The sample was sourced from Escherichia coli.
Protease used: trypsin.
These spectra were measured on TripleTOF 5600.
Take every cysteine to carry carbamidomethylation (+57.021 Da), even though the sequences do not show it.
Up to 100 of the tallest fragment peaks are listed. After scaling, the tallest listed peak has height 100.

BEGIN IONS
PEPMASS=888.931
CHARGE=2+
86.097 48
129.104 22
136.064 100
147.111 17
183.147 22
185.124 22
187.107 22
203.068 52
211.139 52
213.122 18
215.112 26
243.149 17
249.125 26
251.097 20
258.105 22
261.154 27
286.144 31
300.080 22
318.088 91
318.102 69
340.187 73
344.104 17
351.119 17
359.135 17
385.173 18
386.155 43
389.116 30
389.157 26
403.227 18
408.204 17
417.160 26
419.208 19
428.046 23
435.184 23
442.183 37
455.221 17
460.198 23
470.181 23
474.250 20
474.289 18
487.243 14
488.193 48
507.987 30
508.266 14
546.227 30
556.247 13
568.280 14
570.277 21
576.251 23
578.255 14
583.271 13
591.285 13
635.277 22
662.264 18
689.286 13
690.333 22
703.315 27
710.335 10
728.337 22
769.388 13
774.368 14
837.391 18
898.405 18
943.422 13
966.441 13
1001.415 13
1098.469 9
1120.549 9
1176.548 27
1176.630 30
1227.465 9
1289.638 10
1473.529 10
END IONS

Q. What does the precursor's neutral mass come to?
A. 1775.847 Da, calculated as (m/z − 1.00728) × 2.

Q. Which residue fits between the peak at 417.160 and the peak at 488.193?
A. Subtraction gives 71.033, which matches the residue mass of alanine (A) (71.037).

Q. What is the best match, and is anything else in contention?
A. SDDVALPLEFTDAAANK
Confidence in the match: confident, 99%
Other possibilities: none found

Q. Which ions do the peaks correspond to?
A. 86.097 [imm(L/I)] | 147.111 [y1+] | 203.068 [b2+] | 258.105 [internal DAA] | 261.154 [y2+] | 300.080 [b3-H2O+] | 318.088 [b3+] | 340.187 [internal PLE] | 403.227 [y4+] | 417.160 [b4+] | 419.208 [y8++] | 435.184 [internal FTDA] | 460.198 [a5+] | 470.181 [b5-H2O+] | 488.193 [b5+] | 583.271 [b6-H2O+] | 690.333 [y7+] | 837.391 [y8+] | 966.441 [y9+] | 1289.638 [y12+]

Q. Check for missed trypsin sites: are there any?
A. None.

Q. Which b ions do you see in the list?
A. b2, b3, b4 and b5.

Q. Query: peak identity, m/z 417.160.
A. m/z 417.160 corresponds to b4+, i.e. the first 4 residues (SDDV), charge 1+.